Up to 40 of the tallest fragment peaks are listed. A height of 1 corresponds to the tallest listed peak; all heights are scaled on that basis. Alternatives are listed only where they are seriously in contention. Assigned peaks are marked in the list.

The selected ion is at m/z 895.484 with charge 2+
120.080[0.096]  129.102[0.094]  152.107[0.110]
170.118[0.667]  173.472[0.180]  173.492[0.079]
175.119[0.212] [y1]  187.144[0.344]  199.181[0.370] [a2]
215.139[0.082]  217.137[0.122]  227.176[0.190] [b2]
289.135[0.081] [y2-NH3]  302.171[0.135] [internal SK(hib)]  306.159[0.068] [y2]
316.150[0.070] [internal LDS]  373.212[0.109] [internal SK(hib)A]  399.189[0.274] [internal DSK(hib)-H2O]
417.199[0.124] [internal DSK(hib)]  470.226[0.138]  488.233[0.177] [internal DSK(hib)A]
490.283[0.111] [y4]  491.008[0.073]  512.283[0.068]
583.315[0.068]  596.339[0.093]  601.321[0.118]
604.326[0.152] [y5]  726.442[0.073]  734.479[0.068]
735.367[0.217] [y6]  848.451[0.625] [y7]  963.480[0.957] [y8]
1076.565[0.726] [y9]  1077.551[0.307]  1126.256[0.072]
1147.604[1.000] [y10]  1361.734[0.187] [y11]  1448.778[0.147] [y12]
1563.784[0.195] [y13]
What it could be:
1. ILDSK(hib)AIDLMNALMR (0.90)
Modifications: hydroxyisobutyrylation on K5
Molecular formula: C77H136N20O24S2
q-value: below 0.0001
Species: Mus musculus

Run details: Sample source (organism): Mus musculus. Enzyme: trypsin. MS2 spectra: HCD, acquired on Q Exactive Plus.